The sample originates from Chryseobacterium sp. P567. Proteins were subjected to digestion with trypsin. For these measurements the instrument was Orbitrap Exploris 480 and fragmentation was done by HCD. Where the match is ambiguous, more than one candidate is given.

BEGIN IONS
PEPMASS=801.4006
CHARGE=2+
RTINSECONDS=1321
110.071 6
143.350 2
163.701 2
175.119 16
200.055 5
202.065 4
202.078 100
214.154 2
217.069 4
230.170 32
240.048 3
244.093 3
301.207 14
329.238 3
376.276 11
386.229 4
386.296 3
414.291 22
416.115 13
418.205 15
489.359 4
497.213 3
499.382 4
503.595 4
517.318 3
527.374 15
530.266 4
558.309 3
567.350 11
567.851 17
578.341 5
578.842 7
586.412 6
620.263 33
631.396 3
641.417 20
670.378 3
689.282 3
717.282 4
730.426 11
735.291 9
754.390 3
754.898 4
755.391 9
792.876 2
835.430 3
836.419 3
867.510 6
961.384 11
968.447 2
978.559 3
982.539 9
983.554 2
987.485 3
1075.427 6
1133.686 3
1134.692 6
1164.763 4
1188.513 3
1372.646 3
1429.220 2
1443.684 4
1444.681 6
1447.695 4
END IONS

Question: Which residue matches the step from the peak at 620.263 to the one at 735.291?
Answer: Difference 115.028, in line with asparagine (N) with deamidation (residue mass 115.027).

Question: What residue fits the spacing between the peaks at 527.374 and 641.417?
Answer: Spacing 114.043 -> asparagine (N), residue mass 114.043.

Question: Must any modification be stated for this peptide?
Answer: Yes, namely a TMT 6/10/11-plex tag on the N-terminus and deamidation on N7.

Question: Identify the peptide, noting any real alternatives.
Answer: [TMT6plex]-ALINPEN[Deamidated]SDQDR, almost certain, 99%

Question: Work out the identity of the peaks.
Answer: y(1) = 175.12, y(3) = 418.21, y(5) = 620.26, y(6) = 735.29, y(8) = 961.38, y(9) = 1075.43, y(10) = 1188.51, b(1) = 301.21, b(2) = 414.29, b(3) = 527.37, b(4) = 641.42, b(6) = 867.51, b(7) = 982.54, y(6)-18 = 717.28, a(2) = 386.30, a(3) = 499.38, cleaved tag = 230.17